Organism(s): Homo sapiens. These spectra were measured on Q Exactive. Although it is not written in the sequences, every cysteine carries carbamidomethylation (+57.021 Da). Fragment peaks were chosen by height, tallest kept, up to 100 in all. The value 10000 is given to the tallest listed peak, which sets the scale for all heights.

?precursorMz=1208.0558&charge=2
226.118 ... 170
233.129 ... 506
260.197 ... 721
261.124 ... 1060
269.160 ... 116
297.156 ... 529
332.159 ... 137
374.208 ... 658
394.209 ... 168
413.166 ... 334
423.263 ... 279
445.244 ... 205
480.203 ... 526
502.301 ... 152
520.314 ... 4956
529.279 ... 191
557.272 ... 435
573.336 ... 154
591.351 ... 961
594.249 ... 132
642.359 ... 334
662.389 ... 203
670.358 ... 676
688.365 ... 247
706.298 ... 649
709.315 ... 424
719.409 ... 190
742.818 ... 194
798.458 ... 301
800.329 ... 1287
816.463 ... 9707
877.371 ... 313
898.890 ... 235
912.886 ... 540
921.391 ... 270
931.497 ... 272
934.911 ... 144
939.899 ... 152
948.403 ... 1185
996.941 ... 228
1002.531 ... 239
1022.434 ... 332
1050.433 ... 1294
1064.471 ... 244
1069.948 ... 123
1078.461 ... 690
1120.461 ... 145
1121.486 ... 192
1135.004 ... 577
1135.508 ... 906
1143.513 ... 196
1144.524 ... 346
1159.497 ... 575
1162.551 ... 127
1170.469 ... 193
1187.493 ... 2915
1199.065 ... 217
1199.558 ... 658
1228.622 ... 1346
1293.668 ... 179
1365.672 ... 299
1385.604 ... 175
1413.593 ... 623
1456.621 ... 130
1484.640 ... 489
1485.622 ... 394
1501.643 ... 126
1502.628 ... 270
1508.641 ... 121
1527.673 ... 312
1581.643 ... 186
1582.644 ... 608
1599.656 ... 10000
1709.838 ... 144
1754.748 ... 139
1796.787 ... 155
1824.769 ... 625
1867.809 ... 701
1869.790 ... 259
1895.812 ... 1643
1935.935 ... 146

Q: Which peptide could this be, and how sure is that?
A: YCRPESQEHPEADPGAAPYLK
Estimated probability: 99%

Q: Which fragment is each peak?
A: {"1599.656": "b(13)", "816.463": "y(8)", "520.314": "y(4)", "1187.493": "b(9)", "1895.812": "b(17)", "1228.622": "y(12)", "1050.433": "b(8)", "800.329": "b(13)++", "948.403": "b(17)++", "261.124": "internal PY", "591.351": "y(5)", "1135.508": "b(20)++ iso1", "260.197": "y(2)", "1867.809": "a(17)", "1078.461": "b(19)++", "374.208": "internal PYL", "1199.558": "p-NH3++", "706.298": "b(5)", "1824.769": "b(16)", "1413.593": "b(11)", "1135.004": "b(20)++", "1159.497": "a(9)", "912.886": "b(16)++", "297.156": "internal PGAA", "480.203": "b(3)", "233.129": "internal PY-CO", "1484.640": "b(12)", "557.272": "internal PGAAPY", "1485.622": "b(12) iso1", "413.166": "internal PEAD", "1022.434": "a(8)", "877.371": "b(15)++", "1365.672": "y(13)", "423.263": "y(3)", "931.497": "y(9)", "921.391": "b(7)", "1002.531": "y(10)", "996.941": "b(18)++", "1199.065": "p-H2O++", "445.244": "internal APYL", "662.389": "y(6)", "742.818": "b(12)++", "1170.469": "b(9)-NH3", "719.409": "y(7)", "1581.643": "b(13)-H2O", "1385.604": "a(11)", "226.118": "internal PGA", "394.209": "internal PGAAP", "1796.787": "a(16)", "502.301": "y(4)-H2O", "939.899": "b(17)-NH3++", "332.159": "internal APY", "1456.621": "a(12)", "1069.948": "b(19)-NH3++"}

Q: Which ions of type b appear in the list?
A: b3, b5, b7, b8, b9, b11, b12, b13, b15, b16, b17, b18, b19 and b20.

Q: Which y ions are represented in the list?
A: y2, y3, y4, y5, y6, y7, y8, y9, y10, y12 and y13.

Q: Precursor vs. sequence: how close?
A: We calculate m/z 1208.0553, so the error is +0.4 ppm.